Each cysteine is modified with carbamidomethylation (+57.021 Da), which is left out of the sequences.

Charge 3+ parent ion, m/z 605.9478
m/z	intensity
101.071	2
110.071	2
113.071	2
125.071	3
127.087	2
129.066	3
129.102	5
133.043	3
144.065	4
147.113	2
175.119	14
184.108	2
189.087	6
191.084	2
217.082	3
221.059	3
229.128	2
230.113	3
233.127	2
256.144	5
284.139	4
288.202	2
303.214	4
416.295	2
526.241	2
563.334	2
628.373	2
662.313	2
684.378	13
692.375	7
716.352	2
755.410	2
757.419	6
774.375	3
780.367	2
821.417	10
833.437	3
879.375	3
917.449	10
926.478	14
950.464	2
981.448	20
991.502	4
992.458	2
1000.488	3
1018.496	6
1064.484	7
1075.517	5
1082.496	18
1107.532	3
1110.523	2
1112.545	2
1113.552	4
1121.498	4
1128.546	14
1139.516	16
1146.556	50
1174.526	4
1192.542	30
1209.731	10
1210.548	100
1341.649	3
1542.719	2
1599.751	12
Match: DTGSNPHGYLPTHYEK (good)
Formula: C80H114N22O27
Monoisotopic mass: 1814.8224 Da
Share of listed intensity explained: 12%
Order not shown by the fragments: D1-T2, S4-N5, P6-H7, G8-L10, T12-E15
Fragment assignments:
y(1) 147.11
y(6) 774.38
y(9) 1107.53
y(11) 1341.65
y(13) 1542.72
y(14) 1599.75
b(2) 217.08
b(11) 1139.52
y(1)-H2O 129.10
b(11)-H2O 1121.50
a(2) 189.09
H immonium 110.07

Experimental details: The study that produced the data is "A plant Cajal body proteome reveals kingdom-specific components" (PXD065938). Source organism: Nicotiana benthamiana. Sample conditions: material: leaf nuclear fractions and isolated Cajal bodies; extract: fluorescence-activated sorted nuclei and particles, crosslink reversed; method: label-free, Orbitrap Exploris 480, top20 HCD; pooled peak list. Proteins were proteolysed with trypsin. Processing: isotope clusters collapsed and converted to charge 1; other peaks left as measured.